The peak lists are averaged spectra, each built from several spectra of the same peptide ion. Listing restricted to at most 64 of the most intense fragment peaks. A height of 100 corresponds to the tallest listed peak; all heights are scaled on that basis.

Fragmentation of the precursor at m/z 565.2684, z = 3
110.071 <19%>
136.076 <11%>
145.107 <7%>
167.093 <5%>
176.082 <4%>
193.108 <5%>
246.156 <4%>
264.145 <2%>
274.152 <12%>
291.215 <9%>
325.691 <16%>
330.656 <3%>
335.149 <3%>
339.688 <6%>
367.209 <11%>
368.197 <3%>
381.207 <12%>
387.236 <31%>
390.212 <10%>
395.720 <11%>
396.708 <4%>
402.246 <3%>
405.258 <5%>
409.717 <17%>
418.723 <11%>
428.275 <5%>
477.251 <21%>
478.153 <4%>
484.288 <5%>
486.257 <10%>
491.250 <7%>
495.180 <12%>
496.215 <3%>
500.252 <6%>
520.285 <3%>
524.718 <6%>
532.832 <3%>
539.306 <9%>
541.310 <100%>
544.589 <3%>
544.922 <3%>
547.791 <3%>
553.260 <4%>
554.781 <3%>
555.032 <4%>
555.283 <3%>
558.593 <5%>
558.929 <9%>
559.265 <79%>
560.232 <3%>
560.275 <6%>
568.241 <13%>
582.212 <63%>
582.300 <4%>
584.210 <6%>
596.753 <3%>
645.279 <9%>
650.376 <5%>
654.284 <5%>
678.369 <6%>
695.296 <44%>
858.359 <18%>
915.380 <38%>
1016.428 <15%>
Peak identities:
imm. H: 110.071
imm. Y: 136.076
cleaved tag: 145.107
a1: 246.156
b1: 274.152
y2: 335.149
b5²⁺: 339.688
b6-H2O²⁺: 381.207
b2: 387.236
b6²⁺: 390.212
b7-H2O²⁺: 409.717
b7²⁺: 418.723
y3-NH3: 478.153
b3: 484.288
b8-H2O²⁺: 491.250
y3: 495.180
b8²⁺: 500.252
b4: 541.310
b9-H2O²⁺: 547.791
precursor-H2O³⁺: 559.265
y9-H2O²⁺: 568.241
y4: 582.212
y10-H2O²⁺: 596.753
y11-H2O²⁺: 645.279
a5: 650.376
y11²⁺: 654.284
b5: 678.369
y5: 695.296
y6: 858.359
y7: 915.380
y8: 1016.428
Ranked matches:
- (itraq4)-ELPGHTGYLSC(cam)C(cam)R (secure, 99%)
Modifications: an iTRAQ 4-plex tag on the N-terminus, carbamidomethylation on C11 and carbamidomethylation on C12; Monoisotopic mass: 1692.7834 Da; Intensity explained: 75%; Cleavages seen: 11 of 12

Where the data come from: Taxonomy: Plasmodium falciparum. Fragmentation | HCD.